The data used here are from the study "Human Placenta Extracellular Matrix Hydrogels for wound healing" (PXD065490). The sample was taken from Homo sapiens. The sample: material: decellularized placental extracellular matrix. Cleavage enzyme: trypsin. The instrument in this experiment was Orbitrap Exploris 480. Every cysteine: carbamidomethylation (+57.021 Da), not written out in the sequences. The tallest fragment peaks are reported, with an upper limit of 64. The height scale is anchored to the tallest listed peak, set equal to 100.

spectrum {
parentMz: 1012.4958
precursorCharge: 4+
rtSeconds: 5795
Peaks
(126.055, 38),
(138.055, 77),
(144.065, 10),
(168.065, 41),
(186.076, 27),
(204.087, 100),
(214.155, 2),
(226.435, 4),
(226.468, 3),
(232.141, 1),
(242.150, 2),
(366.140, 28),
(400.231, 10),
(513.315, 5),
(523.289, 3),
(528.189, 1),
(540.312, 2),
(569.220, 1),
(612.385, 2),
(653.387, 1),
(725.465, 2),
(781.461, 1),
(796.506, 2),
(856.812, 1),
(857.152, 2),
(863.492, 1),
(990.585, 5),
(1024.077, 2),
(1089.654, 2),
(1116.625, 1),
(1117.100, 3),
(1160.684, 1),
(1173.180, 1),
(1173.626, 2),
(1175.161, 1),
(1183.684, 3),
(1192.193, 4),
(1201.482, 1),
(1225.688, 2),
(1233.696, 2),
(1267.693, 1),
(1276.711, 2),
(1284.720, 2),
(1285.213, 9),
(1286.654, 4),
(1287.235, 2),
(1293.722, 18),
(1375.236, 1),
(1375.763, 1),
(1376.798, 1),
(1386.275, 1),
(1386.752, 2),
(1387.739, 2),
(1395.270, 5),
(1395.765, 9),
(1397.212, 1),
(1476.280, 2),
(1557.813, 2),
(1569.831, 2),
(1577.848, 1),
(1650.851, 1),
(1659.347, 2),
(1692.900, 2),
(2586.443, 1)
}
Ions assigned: 232.141 -> y2 +GR, 400.231 -> y4 +PA, 513.315 -> y5 +L, 612.385 -> y6 +V, 725.465 -> y7 +L, 796.506 -> y8 +A, 990.585 -> y10 +GH, 1089.654 -> y11 +V, 1160.684 -> y12 +A, 242.150 -> b2 +QL, 540.312 -> b5 +INA, 781.461 -> b7 +LQ, 523.289 -> b5-NH3, 1276.711 -> b12-H2O, 214.155 -> a2, 138.055 -> HexNAc fragment, 144.065 -> HexNAc fragment, 168.065 -> HexNAc-2H2O, 186.076 -> HexNAc-H2O, 204.087 -> HexNAc, 366.140 -> HexHexNAc, 528.189 -> Hex2HexNAc, 1192.193 -> Y0++, 1293.722 -> Y1++, 1395.270 -> Y2++, 1476.280 -> Y3++, 2586.443 -> Y1, 1395.765 -> Y2++ 13C
Top hit: QLINALQIN[Glycan:HexNAc5Hex4]NTAVGHALVLPAGR
Confidence: probable, 90%
Could also be: nothing close
Formula: C169H284N38O75; Calculated mass: 4045.9577 Da; Precursor error: -0.9 ppm; Source protein: Collagen alpha-3(VI) chain (COL6A3, P12111); Protein positions: 2550-2572; Precursor neutral mass: 4045.954 Da; Order taken from the database: Q1-L2, I3-A5, L6-Q7, I8-T11, G14-H15, P20-A21, G22-R23